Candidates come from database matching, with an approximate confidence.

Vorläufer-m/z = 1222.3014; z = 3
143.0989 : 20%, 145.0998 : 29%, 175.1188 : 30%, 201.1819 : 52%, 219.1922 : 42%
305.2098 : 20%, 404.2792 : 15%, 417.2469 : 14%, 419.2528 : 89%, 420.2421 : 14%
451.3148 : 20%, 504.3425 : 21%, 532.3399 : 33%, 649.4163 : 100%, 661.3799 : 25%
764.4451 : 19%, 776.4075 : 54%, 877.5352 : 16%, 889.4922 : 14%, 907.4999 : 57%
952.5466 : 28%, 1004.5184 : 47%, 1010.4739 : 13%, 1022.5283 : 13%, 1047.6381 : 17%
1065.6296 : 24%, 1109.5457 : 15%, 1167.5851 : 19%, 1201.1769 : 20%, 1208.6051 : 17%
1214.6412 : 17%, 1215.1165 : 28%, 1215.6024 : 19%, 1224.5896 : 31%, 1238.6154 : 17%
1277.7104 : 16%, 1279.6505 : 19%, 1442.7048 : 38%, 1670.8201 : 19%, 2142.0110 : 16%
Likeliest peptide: [iTRAQ8plex]-VM[Oxidation]EASGDVGYDAATGTFVNLVEAGIIDPTK[iTRAQ8plex]
P(correct): 90%
PTMs: an iTRAQ 8-plex tag on the N-terminus, oxidation on M2 and an iTRAQ 8-plex tag on K30; Molecular formula: C147[13C]14H258N38[15N]2O54S; Calculated monoisotopic mass: 3663.8803 Da; Mass error: +0.6 ppm; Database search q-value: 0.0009; Measured neutral mass: 3663.882 Da; Residues the ladder does not order: M2-D7, G9-A23, G24-I25, P28-T29
Annotated peaks:
143.0989 : 20% <unassigned>, 145.0998 : 29% <unassigned>, 175.1188 : 30% <unassigned>, 201.1819 : 52% <unassigned>, 219.1922 : 42% <unassigned>
305.2098 : 20% <intact tag>, 404.2792 : 15% <b1>, 417.2469 : 14% <unassigned>, 419.2528 : 89% <unassigned>, 420.2421 : 14% <unassigned>
451.3148 : 20% <y1>, 504.3425 : 21% <unassigned>, 532.3399 : 33% <unassigned>, 649.4163 : 100% <y3>, 661.3799 : 25% <unassigned>
764.4451 : 19% <y4>, 776.4075 : 54% <unassigned>, 877.5352 : 16% <y5>, 889.4922 : 14% <unassigned>, 907.4999 : 57% <unassigned>
952.5466 : 28% <y15-NH3^2>, 1004.5184 : 47% <unassigned>, 1010.4739 : 13% <b7>, 1022.5283 : 13% <unassigned>, 1047.6381 : 17% <y7>
1065.6296 : 24% <unassigned>, 1109.5457 : 15% <b8>, 1167.5851 : 19% <unassigned>, 1201.1769 : 20% <unassigned>, 1208.6051 : 17% <unassigned>
1214.6412 : 17% <unassigned>, 1215.1165 : 28% <unassigned>, 1215.6024 : 19% <unassigned>, 1224.5896 : 31% <unassigned>, 1238.6154 : 17% <unassigned>
1277.7104 : 16% <unassigned>, 1279.6505 : 19% <unassigned>, 1442.7048 : 38% <unassigned>, 1670.8201 : 19% <unassigned>, 2142.0110 : 16% <unassigned>

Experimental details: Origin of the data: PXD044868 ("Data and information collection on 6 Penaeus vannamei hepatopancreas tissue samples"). The sample material stems from Penaeus vannamei. Recorded for this sample: material: hepatopancreas; treatment: white spot syndrome virus infection; time: 12 h post infection. Proteolytic enzyme: trypsin. The measurements were made on Q Exactive HF.